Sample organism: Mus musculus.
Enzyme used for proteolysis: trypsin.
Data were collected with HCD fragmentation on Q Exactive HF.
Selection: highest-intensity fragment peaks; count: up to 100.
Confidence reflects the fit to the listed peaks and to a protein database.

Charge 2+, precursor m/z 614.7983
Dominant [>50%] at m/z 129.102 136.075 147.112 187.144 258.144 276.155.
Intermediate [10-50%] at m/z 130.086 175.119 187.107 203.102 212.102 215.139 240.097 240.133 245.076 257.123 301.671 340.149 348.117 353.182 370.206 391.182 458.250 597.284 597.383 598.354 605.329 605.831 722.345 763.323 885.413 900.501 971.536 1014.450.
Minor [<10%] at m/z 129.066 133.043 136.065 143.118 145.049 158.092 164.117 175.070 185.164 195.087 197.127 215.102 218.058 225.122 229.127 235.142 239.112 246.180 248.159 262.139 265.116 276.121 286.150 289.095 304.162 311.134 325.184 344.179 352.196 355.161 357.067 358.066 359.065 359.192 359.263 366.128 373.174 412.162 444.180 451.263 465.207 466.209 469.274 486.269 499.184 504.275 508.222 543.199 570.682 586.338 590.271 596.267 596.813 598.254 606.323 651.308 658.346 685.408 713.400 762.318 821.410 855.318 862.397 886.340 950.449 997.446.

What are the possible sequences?
TLEYAM[Oxidation]QQTK (prob. 0.99)

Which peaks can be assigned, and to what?
| m/z | ion |
|---|---|
| 129.10 | y1-H2O |
| 130.09 | y1-NH3 |
| 136.08 | immonium Y |
| 147.11 | y1 |
| 187.14 | a2 |
| 197.13 | b2-H2O |
| 215.14 | b2 |
| 248.16 | y2 |
| 344.18 | b3 |
| 359.19 | y3-NH3 |
| 486.27 | y4-H2O |
| 504.28 | y4 |
| 651.31 | y5 |
| 658.35 | y6-CH4SO |
| 722.35 | y6 |
| 821.41 | y7-CH4SO |
| 885.41 | y7 |
| 950.45 | y8-CH4SO |
| 1014.45 | y8 |

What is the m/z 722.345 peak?
mz=722.345; ion=y6; description=the last 6 residues (AMQQTK), charge 1+

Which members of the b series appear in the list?
b2 and b3.